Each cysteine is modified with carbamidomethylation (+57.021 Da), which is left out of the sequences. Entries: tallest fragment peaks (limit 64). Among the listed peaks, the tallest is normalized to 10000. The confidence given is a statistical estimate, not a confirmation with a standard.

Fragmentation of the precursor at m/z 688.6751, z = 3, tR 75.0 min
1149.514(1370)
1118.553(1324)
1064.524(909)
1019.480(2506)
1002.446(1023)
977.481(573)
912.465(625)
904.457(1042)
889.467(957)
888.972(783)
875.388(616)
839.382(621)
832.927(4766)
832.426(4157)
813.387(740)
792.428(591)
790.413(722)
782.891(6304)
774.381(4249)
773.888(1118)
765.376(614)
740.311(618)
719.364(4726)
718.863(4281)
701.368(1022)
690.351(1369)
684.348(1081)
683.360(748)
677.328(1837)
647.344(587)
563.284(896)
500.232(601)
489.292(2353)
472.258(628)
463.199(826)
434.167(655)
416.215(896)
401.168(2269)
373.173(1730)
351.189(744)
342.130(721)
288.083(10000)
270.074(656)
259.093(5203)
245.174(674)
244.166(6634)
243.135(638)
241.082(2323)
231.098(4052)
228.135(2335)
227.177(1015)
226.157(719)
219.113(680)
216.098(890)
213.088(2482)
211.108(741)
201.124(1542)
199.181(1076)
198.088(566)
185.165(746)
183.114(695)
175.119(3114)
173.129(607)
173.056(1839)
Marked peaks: 173.056 (b2), 173.129 (int(SL-CO)), 175.119 (y1), 183.114 (int(SL-H2O)), 201.124 (int(SL)), 213.088 (int(PD)), 228.135 (int(VQ)), 270.074 (b3-H2O), 288.083 (b3), 342.130 (int(EPD)), 351.189 (y6^2), 373.173 (a4), 401.168 (b4), 489.292 (y4), 500.232 (b5), 683.360 (y6-H2O), 684.348 (y6-NH3), 690.351 (y12^2), 701.368 (y6), 718.863 (y13^2), 719.364 (y13^2+i), 773.888 (y14-H2O^2), 774.381 (y14-NH3^2), 782.891 (y14^2), 813.387 (y7-NH3), 832.426 (y15^2), 832.927 (y15^2+i), 888.972 (y16^2), 889.467 (y16^2+i)
Peptide call: N(deam)GDLVQGSYSLVEPDGTRR
Probability: 0.95
Chemical formula: C86H138N26O33; Bonds covered: 9 of 18; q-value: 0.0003; Neutral mass: 2063.003 Da; Residues whose order the peaks leave open: N1-G2, S8-E13, P14-D15, G16-R18

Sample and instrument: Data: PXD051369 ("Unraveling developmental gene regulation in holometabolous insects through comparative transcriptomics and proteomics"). Species: Bombyx mori. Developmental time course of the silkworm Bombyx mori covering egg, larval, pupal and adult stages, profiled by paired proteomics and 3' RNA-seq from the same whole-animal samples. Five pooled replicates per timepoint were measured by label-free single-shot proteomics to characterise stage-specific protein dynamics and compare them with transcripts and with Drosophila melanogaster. Experimental condition: material: whole animal; time: pupa, day 3 post-pupation; stage: pupa. Digestion of the proteins employed trypsin. Acquisition details: instrument Orbitrap Exploris 480, fragmentation HCD.